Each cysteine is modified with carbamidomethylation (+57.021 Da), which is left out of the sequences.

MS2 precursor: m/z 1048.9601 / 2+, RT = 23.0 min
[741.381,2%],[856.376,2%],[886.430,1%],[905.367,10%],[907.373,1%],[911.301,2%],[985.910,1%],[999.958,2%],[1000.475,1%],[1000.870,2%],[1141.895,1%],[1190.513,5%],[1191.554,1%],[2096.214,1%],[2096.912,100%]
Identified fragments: {"856.376": "y14²⁺", "999.958": "precursor-H3PO4²⁺", "2096.912": "precursor"}
Suggested sequence: AQGEPVAGHES[+79.9663]PKIPY[+79.9663]EK
ID confidence: 0.60
Neutral mass: 2095.906 Da

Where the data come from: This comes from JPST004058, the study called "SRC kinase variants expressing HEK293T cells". Material from Homo sapiens was analysed. Sample conditions: strain: HEK293T; material: cell lysate; extract: TiO2 phosphopeptide enrichment. The digestion used trypsin.